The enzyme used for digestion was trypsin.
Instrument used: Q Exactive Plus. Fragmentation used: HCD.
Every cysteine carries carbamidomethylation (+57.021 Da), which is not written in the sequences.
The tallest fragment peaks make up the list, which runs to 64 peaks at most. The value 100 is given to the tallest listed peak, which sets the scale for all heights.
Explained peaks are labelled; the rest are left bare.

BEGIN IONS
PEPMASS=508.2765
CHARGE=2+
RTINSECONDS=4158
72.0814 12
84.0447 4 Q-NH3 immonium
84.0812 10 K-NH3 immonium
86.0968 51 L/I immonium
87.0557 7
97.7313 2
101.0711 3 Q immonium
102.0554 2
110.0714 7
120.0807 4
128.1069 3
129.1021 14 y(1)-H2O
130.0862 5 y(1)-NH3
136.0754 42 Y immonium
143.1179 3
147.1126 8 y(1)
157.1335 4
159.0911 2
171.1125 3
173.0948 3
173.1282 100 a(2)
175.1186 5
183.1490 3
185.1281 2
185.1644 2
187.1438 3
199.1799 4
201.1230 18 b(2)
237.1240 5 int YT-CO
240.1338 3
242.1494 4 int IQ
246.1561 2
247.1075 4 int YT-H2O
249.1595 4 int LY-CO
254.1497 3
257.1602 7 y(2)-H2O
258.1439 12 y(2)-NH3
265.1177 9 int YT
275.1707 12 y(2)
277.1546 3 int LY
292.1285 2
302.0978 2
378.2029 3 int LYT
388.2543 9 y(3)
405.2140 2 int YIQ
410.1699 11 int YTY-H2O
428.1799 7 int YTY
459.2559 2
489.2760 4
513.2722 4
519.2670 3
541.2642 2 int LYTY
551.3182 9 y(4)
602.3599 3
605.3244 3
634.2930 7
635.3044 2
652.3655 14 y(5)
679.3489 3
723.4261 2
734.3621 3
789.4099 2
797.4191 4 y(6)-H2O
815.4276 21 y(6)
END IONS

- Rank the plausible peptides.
  SLYTYIQK
ID confidence: confident

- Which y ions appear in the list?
  y1, y2, y3, y4, y5 and y6.

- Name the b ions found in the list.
  b2.